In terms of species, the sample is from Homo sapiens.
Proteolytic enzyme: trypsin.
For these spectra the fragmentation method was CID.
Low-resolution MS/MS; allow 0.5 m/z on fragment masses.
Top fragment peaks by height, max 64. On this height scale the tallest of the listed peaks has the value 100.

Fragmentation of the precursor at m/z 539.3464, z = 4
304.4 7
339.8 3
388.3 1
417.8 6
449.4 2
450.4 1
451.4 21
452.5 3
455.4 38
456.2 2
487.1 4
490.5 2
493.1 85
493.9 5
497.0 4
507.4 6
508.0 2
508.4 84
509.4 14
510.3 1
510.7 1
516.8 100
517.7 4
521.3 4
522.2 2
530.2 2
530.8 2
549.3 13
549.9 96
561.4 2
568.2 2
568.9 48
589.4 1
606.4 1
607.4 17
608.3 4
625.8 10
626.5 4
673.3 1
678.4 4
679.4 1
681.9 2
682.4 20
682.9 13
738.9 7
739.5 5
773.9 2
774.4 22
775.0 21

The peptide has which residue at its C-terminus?
Lysine [K].

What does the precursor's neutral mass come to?
Mass (neutral) 2153.356 Da, computed as (m/z − 1.00728) × 4.

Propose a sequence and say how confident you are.
[TMTpro]-VGVK[TMTpro]EELLAVGK[TMTpro] - 0.99

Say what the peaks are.
- y1+, 451.4
- y2+, 508.4
- y3+, 607.4
- y3++, 304.4
- y4+, 678.4
- y4++, 339.8
- b4++, 497.0
- b6++, 625.8
- b7++, 682.4
- b8++, 738.9
- b9++ or y5-NH3+, 774.4
- y1+ M+1, 452.5
- y2+ M+1, 509.4
- y3+ M+1, 608.3
- y4+ M+1, 679.4